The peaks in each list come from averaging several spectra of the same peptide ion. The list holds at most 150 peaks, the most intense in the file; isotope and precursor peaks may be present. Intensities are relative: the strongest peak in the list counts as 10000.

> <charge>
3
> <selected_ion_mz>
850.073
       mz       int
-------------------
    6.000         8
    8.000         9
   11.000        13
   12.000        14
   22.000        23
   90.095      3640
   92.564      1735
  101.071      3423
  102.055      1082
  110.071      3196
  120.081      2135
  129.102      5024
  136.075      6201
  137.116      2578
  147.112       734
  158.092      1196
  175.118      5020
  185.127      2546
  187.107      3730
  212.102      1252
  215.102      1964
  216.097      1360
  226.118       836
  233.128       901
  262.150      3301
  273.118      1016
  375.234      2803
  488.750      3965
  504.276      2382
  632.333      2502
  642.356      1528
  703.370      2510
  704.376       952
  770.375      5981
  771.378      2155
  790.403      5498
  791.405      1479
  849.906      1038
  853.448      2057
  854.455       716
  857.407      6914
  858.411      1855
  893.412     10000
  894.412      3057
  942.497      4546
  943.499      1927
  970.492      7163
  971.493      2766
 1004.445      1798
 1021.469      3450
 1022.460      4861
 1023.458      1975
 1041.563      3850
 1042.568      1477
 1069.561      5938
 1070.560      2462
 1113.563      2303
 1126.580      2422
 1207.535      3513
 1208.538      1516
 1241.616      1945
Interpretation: DVVNRADSIVGN[+0.9840]TGQQCSAQEISR
Conf.: probable
Mods: deamidation on N12; Chemical formula: C101H170N34O41S; Matched intensity: 65%; Backbone bonds with an ion: 16 of 23; Source protein: Mating pair stabilization protein TraN (traN, P24082); Location: 116-139; Taxon: Escherichia coli; Order taken from the database: D1-V2, V3-D7, T13-Q15
Fragment ions: 101.071 [imm(Q)], 102.055 [imm(E)], 158.092 [y(1)-NH3], 175.118 [y(1)], 187.107 [a(2)], 215.102 [b(2)], 262.150 [y(2)], 375.234 [y(3)], 504.276 [y(4)], 632.333 [y(5)], 703.370 [y(6)], 704.376 [y(6) 13C], 770.375 [b(7)], 771.378 [b(7) 13C], 790.403 [y(7)], 791.405 [y(7) 13C], 857.407 [b(8)], 858.411 [b(8) 13C], 893.412 [y(8)], 894.412 [y(8) 13C], 942.497 [a(9)], 943.499 [a(9) 13C], 970.492 [b(9)], 971.493 [b(9) 13C], 1004.445 [y(9)-NH3], 1021.469 [y(9)], 1041.563 [a(10)], 1042.568 [a(10) 13C], 1069.561 [b(10)], 1070.560 [b(10) 13C], 1126.580 [b(11)], 1241.616 [b(12)]

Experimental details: The sample derives from Escherichia coli. How were the ions fragmented? By HCD.